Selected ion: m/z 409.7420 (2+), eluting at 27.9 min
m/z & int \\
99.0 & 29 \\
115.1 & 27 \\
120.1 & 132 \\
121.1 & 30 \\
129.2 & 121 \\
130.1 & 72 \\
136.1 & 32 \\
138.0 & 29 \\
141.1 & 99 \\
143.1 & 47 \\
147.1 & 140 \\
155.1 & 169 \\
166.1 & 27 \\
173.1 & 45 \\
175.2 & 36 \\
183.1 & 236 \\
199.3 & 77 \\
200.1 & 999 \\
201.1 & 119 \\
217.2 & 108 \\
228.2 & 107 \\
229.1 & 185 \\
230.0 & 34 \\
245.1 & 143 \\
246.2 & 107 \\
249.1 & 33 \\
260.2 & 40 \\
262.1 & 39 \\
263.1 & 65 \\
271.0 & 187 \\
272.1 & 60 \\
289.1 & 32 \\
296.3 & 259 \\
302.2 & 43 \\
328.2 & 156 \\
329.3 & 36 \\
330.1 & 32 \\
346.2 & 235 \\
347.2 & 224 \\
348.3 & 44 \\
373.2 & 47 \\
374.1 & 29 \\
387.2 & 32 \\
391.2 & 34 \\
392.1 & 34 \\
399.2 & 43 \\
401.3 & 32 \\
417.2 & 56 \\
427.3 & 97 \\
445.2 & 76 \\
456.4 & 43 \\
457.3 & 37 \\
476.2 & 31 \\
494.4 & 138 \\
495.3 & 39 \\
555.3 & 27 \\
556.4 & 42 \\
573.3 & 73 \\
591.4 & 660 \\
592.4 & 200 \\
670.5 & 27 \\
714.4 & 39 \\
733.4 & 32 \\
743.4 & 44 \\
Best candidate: NLPFTVK
Estimated confidence: 0.99
Alternatives: none
Mods: none; Calculated mass: 817.4698 Da; Mass error: -0.4 ppm; Matched intensity: 44%; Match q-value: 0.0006; Neutral mass: 817.469 Da; Residues whose order the peaks leave open: N1-L2, F4-V6
Assigned peaks:
* 120.1 = imm. F
* 129.2 = y_1-H2O
* 147.1 = y_1
* 200.1 = a_2
* 228.2 = b_2
* 296.3 = y_5^2+
* 476.2 = y_4-H2O
* 494.4 = y_4
* 495.3 = y_4 iso1
* 555.3 = b_5-H2O
* 556.4 = b_5-NH3
* 591.4 = y_5
* 592.4 = y_5 iso1

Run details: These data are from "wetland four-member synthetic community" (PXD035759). The sample: organism: Ruminiclostridium cellulolyticum + Desulfovibrio vulgaris + Methanospirillum hungatei + Methanosaeta concilii; strain: H10 + Hildenborough + JF-1 + GP6; material: cells (quad-culture cell pellet); medium: modified VM medium with 10 g/L cellulose. For digestion, trypsin was used. The mass spectrometer used was LTQ Orbitrap Elite, with HCD as the fragmentation method. MS2 resolution: low (0.5 m/z tolerance).